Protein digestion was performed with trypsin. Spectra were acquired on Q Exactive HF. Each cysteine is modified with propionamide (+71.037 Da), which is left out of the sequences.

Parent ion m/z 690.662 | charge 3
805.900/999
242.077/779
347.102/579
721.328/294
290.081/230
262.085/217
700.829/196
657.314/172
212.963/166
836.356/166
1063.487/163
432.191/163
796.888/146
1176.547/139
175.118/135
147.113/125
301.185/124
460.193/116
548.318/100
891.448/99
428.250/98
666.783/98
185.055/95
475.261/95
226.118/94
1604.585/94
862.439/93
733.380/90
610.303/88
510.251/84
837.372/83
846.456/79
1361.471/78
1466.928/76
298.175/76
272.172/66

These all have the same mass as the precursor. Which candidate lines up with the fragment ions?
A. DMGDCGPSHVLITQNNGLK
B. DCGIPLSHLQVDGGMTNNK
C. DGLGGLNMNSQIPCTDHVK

B, DCGIPLSHLQVDGGMTNNK.

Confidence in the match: confident
Ion assignments:
147.113: y1
262.085: a2
290.081: b2
298.175: int PLS
347.102: b3
432.191: a4
460.193: b4
548.318: int PLSHL
657.314: y12++
700.829: y13++
721.328: y7
796.888: y15-H2O++
805.900: y15++
836.356: y8
862.439: y16++
1063.487: y10
1176.547: y11